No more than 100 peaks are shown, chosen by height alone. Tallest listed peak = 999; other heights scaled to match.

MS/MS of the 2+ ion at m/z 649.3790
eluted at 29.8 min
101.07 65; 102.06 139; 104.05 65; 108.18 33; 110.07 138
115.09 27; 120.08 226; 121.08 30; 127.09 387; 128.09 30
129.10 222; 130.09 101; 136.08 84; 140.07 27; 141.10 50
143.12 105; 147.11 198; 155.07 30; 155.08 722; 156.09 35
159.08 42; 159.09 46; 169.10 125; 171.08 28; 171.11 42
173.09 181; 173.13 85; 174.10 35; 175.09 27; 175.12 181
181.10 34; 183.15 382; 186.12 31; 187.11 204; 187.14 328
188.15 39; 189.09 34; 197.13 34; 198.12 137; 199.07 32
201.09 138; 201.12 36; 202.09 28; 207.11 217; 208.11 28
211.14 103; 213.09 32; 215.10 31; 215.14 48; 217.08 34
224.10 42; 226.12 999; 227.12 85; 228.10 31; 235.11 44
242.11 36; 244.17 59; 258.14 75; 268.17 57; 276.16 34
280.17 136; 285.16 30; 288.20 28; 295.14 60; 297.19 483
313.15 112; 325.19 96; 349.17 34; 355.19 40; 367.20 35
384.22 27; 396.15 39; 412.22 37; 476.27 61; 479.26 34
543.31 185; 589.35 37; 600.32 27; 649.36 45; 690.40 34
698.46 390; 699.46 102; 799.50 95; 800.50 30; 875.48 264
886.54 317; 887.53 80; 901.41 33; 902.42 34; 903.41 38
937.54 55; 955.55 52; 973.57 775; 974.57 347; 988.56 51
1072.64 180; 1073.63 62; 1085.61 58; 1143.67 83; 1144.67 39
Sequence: GPAVSSTPTVLIR 99%
Share of listed intensity explained: 58%
Bonds covered: 8 of 12
Protein: LOW QUALITY PROTEIN: uncharacterized protein (LOC106601675, A0ABM3EK03)
Order not fixed by the main ion series: G1-P2, P8-L11
Annotation:
y1 +R	175.12
y2 +I	288.20
y6	698.46
y7 +T	799.50
y8 +S	886.54
y9 +S	973.57
y10 +V	1072.64
y11 +A	1143.67
b2 +GP	155.08
b3 +A	226.12
b4 +V	325.19
b5 +S	412.22
y9-18	955.55
b3-18	208.11
a2	127.09
a3	198.12
a4	297.19
a5	384.22
internal-PA-28	141.10
internal-AV-28	143.12
internal-PA	169.10
internal-ST-18	171.08
internal-AV	171.11
internal-TV-28	173.13
internal-VS	187.11
internal-ST	189.09
internal-TV	201.12
internal-AVS	258.14
internal-PAV	268.17
a2+i	128.09
b2+i	156.09
b3+i	227.12
y6+i	699.46
y7+i	800.50
y8+i	887.53
y9+i	974.57
y10+i	1073.63
y11+i	1144.67

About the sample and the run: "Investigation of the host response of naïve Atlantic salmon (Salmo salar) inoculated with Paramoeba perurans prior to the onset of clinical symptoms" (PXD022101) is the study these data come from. Biological source: Salmo salar. Sample conditions: material: blood serum. The proteins underwent trypsin digestion. Fragmentation was carried out by HCD, with Q Exactive as the instrument.